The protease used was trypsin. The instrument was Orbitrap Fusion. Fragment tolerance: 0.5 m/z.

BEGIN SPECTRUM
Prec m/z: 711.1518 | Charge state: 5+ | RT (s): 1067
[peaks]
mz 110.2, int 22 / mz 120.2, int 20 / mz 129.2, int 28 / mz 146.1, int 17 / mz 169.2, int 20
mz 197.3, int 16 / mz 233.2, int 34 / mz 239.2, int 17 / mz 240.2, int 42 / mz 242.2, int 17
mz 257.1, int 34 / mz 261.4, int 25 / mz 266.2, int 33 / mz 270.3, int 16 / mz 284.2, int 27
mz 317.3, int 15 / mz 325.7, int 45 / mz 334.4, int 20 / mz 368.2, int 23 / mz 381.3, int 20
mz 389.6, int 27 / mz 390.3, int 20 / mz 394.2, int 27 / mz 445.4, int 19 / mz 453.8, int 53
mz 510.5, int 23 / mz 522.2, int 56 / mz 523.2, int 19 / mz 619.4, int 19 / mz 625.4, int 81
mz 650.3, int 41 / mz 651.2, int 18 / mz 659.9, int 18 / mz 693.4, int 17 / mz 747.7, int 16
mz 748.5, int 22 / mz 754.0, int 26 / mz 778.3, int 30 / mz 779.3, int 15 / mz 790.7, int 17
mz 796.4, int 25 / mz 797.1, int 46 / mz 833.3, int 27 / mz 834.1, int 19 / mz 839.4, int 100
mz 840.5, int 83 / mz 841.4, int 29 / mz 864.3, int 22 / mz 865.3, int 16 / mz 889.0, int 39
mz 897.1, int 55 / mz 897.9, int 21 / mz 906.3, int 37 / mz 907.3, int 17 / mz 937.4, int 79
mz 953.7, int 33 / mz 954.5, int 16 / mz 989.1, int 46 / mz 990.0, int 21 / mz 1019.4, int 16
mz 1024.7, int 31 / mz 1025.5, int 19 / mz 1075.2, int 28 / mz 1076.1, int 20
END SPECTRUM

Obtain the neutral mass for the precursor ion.
It is 3550.723 Da, since (m/z − 1.00728) × 5 gives that value.

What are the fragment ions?
284.2	y2 +HK
864.3	y7
897.1	y15 2+
953.7	y16 2+ +L
989.1	y17 2+ +A
659.9	y17 3+
1024.7	y18 2+ +A
1075.2	y19 2+ +T
394.2	b3 +HQQ
522.2	b4 +Q
650.3	b5 +Q
325.7	b5 2+
778.3	b6 +Q
389.6	b6 2+
906.3	b7 +Q
453.8	b7 2+
1019.4	b8 +L
510.5	b8 2+
937.4	b16 2+
266.2	b2 or y2-H2O
523.2	b4 13C
651.2	b5 13C
779.3	b6 13C
907.3	b7 13C

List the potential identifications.
HQQQQQQLQQQTAALLGQHEQHVTNYAMHK
Match confidence: 99%